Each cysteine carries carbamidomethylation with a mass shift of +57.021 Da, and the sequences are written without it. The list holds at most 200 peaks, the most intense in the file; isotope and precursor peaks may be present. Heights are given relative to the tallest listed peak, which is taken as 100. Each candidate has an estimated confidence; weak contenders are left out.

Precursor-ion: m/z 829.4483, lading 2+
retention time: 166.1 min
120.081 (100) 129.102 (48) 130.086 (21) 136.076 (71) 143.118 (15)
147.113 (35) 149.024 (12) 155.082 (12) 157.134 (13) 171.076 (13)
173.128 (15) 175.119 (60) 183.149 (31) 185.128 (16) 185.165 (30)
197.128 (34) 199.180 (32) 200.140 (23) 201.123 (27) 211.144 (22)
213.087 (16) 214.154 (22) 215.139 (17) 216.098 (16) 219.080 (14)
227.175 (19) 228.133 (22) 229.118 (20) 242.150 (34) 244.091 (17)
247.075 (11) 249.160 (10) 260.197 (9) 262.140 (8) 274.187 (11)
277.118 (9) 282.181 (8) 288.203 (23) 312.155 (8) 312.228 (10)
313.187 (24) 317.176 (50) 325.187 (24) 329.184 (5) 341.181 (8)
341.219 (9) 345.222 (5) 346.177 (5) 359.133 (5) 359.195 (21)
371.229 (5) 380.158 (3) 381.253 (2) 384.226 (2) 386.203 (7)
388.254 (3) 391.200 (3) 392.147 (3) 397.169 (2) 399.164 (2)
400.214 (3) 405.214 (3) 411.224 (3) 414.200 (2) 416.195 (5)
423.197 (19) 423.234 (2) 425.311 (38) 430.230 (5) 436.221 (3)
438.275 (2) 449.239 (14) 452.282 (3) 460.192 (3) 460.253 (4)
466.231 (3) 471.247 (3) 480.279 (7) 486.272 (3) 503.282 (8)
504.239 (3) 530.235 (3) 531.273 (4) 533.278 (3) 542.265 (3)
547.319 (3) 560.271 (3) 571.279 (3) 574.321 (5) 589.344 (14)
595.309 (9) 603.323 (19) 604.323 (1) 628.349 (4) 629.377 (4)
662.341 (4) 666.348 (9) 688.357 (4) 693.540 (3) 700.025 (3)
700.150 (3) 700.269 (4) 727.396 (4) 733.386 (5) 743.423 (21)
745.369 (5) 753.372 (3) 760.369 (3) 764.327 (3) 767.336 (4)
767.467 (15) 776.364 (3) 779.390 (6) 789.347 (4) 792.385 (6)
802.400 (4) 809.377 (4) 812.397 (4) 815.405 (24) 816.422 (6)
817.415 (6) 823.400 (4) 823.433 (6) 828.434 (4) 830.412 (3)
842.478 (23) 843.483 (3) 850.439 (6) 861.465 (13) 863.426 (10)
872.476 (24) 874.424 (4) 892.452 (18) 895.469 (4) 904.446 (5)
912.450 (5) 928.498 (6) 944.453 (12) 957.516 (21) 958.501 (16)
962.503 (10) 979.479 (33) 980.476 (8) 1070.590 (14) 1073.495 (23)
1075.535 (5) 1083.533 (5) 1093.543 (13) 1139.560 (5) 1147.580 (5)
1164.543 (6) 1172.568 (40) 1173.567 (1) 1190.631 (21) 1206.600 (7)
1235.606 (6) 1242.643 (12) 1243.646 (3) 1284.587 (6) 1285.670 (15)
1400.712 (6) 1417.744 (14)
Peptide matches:
- IQPLNISGFNADQLK, very strong, 99%
Chemical formula: C74H120N20O23; Matched intensity: 19%; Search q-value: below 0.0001; Precursor neutral mass: 1656.882 Da
Assigned peaks:
120.08 imm(F)
129.10 y1-H2O
130.09 y1-NH3
147.11 y1
214.15 a2
242.15 b2
260.20 y2
371.23 y3-NH3
388.25 y3
452.28 b4
503.28 y4
574.32 y5
688.36 y6
817.42 y7-H2O
892.45 y8
979.48 y9
980.48 y9 13C
1075.54 y10-NH3
1206.60 y11

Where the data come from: The sample was taken from Schistosoma mansoni. Recorded for this sample: material: male posterior third (back end); time: adult, 45 days after mouse infection; sex: male. Enzymatic digestion was performed using trypsin.